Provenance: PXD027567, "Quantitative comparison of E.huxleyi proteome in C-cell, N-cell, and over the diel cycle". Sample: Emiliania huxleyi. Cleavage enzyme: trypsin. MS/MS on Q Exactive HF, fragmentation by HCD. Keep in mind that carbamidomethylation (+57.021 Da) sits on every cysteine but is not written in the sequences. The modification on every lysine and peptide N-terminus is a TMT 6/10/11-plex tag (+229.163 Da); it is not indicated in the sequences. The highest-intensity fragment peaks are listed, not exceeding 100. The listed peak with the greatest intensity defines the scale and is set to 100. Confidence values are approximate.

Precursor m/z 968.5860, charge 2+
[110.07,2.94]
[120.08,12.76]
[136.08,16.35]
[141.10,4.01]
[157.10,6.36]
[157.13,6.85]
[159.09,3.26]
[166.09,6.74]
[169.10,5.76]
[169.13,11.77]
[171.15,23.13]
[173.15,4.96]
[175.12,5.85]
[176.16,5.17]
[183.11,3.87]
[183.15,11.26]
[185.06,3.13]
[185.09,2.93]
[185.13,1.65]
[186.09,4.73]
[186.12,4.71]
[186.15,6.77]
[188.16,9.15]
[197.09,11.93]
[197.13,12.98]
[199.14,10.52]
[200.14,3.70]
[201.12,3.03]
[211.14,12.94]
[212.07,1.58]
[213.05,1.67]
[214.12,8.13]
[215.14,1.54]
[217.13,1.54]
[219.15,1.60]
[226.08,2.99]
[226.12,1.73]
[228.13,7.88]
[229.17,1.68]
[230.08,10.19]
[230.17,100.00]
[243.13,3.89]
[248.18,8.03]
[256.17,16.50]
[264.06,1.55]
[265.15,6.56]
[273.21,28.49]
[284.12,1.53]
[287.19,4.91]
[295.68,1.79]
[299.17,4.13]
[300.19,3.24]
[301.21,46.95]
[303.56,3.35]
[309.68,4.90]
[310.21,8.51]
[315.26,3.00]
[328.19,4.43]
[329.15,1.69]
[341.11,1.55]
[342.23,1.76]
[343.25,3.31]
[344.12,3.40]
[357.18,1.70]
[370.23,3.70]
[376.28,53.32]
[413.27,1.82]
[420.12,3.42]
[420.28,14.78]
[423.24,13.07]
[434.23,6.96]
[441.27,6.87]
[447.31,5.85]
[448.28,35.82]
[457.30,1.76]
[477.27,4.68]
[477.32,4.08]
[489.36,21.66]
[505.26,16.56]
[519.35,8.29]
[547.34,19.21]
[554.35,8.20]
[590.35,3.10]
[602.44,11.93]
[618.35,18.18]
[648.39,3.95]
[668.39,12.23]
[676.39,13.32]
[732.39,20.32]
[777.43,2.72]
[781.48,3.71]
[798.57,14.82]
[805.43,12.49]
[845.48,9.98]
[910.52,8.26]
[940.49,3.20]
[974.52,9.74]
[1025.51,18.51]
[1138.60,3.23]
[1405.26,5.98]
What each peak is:
- whole tag, 230.17
- y1, 376.28
- b1, 301.21
- b2, 448.28
- a1, 273.21
- y2, 489.36
- b3, 547.34
- b7, 1025.51
- imm(Y), 136.08
- y5, 798.57
- a2, 420.28
- b4, 676.39
- imm(F), 120.08
- b5, 805.43
- y3, 602.44
- int LPV, 310.21
- a3, 519.35
- a4, 648.39
- b8, 1138.60
- a5, 777.43
Plausible peptides:
1) AFVEEYGLPVIIK	0.99
Modified residues: only the fixed ones
Elemental formula: C88[13C]8H152N16[15N]2O23
Theoretical neutral mass: 1935.1487 Da
Intensity explained: 48%
Bonds covered: 10 of 12
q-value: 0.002
Neutral mass: 1935.157 Da
Order taken from the database: Y6-G7, P9-V10